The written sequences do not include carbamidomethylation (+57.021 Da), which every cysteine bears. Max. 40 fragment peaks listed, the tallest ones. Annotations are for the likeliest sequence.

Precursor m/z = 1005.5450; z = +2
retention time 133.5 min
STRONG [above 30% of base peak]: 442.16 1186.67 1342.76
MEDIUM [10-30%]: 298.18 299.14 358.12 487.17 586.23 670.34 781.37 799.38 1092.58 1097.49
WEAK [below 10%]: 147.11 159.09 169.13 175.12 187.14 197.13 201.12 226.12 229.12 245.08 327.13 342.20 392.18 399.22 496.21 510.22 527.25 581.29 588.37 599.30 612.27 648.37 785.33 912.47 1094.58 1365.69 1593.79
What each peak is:
147.11 y1
169.13 internal VP-CO
197.13 internal VP
201.12 internal VT
229.12 internal DL
298.18 internal PVT
299.14 a2
327.13 b2
342.20 internal DLL
392.18 internal YDL
399.22 internal DLLG
442.16 b3
588.37 y5
599.30 internal PVTATE
1186.67 y11
1342.76 y13
Possible sequences:
- YYDLLGVPVTATEAEIKK	probable, 90%
Mods: none
Chemical formula: C93H148N20O29
Precursor mass error: +1.7 ppm
Share of listed intensity explained: 57%
Cleavages seen: 6 of 17
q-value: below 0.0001
Order taken from the database: G6-V7, P8-E13, A14-K17

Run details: This one is from Schistosoma mansoni. The sample: material: male posterior third (back end); time: adult, 45 days after mouse infection; sex: male. Proteolysis was carried out with trypsin.